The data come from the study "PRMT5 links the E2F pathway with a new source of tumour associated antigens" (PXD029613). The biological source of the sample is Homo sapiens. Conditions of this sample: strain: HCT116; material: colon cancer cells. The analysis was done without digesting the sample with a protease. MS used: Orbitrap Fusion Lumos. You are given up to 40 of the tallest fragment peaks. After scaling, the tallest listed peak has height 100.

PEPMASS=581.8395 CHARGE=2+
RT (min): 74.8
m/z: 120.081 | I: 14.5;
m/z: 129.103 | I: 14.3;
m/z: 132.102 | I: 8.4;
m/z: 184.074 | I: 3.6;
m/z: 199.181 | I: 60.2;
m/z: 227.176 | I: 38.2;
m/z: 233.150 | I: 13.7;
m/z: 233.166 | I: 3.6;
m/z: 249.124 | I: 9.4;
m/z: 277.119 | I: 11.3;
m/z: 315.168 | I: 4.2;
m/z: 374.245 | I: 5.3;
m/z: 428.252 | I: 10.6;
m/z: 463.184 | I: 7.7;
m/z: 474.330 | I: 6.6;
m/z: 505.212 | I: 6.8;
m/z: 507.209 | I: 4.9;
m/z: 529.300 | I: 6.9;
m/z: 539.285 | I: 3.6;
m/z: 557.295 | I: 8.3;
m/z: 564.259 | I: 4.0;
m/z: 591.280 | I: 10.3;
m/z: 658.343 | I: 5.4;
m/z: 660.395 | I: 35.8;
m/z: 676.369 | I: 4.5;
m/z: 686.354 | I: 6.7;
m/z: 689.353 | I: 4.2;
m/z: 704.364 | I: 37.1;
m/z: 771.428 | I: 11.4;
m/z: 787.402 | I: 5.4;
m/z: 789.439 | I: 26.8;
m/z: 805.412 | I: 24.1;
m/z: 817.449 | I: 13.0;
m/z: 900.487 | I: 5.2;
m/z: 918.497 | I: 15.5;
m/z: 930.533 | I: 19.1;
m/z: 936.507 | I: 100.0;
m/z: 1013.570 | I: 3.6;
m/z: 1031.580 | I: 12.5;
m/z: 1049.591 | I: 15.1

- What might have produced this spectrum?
  LLFEGEKITI
Assignment confidence: 0.99

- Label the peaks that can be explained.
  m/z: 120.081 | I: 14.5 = immonium F;
m/z: 129.103 | I: 14.3 = none;
m/z: 132.102 | I: 8.4 = y1;
m/z: 184.074 | I: 3.6 = none;
m/z: 199.181 | I: 60.2 = a2;
m/z: 227.176 | I: 38.2 = b2;
m/z: 233.150 | I: 13.7 = y2;
m/z: 233.166 | I: 3.6 = none;
m/z: 249.124 | I: 9.4 = int(FE-CO);
m/z: 277.119 | I: 11.3 = int(FE);
m/z: 315.168 | I: 4.2 = int(GEK);
m/z: 374.245 | I: 5.3 = b3;
m/z: 428.252 | I: 10.6 = int(GEKI);
m/z: 463.184 | I: 7.7 = int(FEGE);
m/z: 474.330 | I: 6.6 = y4;
m/z: 505.212 | I: 6.8 = none;
m/z: 507.209 | I: 4.9 = none;
m/z: 529.300 | I: 6.9 = none;
m/z: 539.285 | I: 3.6 = none;
m/z: 557.295 | I: 8.3 = none;
m/z: 564.259 | I: 4.0 = none;
m/z: 591.280 | I: 10.3 = none;
m/z: 658.343 | I: 5.4 = none;
m/z: 660.395 | I: 35.8 = y6;
m/z: 676.369 | I: 4.5 = none;
m/z: 686.354 | I: 6.7 = none;
m/z: 689.353 | I: 4.2 = b6;
m/z: 704.364 | I: 37.1 = none;
m/z: 771.428 | I: 11.4 = y7-H2O;
m/z: 787.402 | I: 5.4 = none;
m/z: 789.439 | I: 26.8 = y7;
m/z: 805.412 | I: 24.1 = none;
m/z: 817.449 | I: 13.0 = b7;
m/z: 900.487 | I: 5.2 = none;
m/z: 918.497 | I: 15.5 = y8-H2O;
m/z: 930.533 | I: 19.1 = b8;
m/z: 936.507 | I: 100.0 = y8;
m/z: 1013.570 | I: 3.6 = b9-H2O;
m/z: 1031.580 | I: 12.5 = b9;
m/z: 1049.591 | I: 15.1 = y9